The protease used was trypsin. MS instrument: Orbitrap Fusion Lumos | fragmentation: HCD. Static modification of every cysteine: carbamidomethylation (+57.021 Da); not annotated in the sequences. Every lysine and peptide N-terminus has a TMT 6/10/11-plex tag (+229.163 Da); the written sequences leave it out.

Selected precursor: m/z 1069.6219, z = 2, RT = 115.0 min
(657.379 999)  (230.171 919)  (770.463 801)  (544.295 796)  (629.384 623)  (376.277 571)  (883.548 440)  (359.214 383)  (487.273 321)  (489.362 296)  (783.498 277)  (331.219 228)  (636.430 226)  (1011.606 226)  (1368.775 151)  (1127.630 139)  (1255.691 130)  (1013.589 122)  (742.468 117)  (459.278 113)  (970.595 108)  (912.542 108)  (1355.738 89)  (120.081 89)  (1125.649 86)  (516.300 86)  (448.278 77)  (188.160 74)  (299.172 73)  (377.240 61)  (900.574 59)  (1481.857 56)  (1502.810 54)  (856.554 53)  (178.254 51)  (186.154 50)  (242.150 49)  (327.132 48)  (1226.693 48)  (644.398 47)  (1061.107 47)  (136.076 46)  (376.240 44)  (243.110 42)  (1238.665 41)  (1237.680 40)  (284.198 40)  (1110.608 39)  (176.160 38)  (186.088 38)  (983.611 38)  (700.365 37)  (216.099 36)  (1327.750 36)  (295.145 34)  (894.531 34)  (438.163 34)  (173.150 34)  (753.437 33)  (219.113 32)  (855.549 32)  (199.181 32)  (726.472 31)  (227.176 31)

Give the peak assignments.
376.277  y(1)
489.362  y(2)
636.430  y(3)
783.498  y(4)
912.542  y(5)
1013.589  y(6)
1127.630  y(7)
1255.691  y(8)
1368.775  y(9)
1481.857  y(10)
359.214  b(1)
487.273  b(2)
544.295  b(3)
657.379  b(4)
770.463  b(5)
883.548  b(6)
1011.606  b(7)
1125.649  b(8)
1226.693  b(9)
1355.738  b(10)
1502.810  b(11)
894.531  y(5)-H2O
1110.608  y(7)-NH3
1237.680  y(8)-H2O
1238.665  y(8)-NH3
753.437  b(5)-NH3
331.219  a(1)
459.278  a(2)
516.300  a(3)
629.384  a(4)
742.468  a(5)
855.549  a(6)
983.611  a(7)
1327.750  a(10)
1061.107  parent-NH3++
186.088  QG internal
199.181  II-CO internal
216.099  NT internal
227.176  II internal
242.150  LQ internal
243.110  QN internal
284.198  GII internal
295.145  FF internal
299.172  QGI internal
120.081  imm F
230.171  tag ion

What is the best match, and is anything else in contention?
EQGIILQNTEFFLK (secure, 99%)

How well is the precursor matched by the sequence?
Expected m/z 1069.6167; deviation +4.8 ppm.

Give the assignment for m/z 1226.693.
m/z 1226.693 is assigned as b(9), that is, the first 9 residues (EQGIILQNT), charge 1+.